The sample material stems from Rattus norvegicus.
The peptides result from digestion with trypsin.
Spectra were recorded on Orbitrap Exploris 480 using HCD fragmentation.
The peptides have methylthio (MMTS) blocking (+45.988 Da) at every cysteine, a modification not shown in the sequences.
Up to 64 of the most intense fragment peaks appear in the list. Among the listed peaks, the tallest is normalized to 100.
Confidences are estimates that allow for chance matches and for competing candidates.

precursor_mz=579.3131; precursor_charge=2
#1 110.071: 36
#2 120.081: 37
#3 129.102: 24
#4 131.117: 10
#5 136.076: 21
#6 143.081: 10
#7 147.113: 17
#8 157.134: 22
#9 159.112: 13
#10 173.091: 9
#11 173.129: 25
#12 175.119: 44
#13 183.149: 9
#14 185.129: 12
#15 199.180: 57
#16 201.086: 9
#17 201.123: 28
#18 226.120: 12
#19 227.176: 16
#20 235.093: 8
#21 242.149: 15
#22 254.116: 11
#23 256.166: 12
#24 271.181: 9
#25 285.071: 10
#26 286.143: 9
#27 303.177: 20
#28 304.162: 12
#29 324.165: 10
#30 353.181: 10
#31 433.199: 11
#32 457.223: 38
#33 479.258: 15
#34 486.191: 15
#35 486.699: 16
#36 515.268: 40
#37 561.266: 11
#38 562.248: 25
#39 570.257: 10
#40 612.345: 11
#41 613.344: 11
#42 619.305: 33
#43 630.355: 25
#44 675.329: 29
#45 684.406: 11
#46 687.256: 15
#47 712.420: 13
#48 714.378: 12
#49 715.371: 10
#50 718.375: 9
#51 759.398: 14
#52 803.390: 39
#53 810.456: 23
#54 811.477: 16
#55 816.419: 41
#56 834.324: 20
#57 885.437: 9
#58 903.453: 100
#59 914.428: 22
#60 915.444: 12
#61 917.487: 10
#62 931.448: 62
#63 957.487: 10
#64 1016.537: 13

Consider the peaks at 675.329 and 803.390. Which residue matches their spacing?
For a gap of 128.061, the match is glutamine (Q), with residue mass 128.059.

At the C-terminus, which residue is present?
Arginine, i.e. R.

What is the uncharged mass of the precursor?
Evaluating 2 × (m/z − 1.00728) gives 1156.612 Da.

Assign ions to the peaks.
175.119  y1
199.180  a2
227.176  b2
304.162  y2
457.223  y7-H2O^2
562.248  y4
675.329  y5
803.390  y6
914.428  y7-NH3
931.448  y7

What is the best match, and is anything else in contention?
LIQQLEEER
Assignment confidence: 99%

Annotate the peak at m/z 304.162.
The ion at m/z 304.162 is y2, corresponding to the last 2 residues (ER), charge 1+.

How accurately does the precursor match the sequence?
A theoretical m/z of 579.3117 puts the error at +2.5 ppm.

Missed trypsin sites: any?
None present.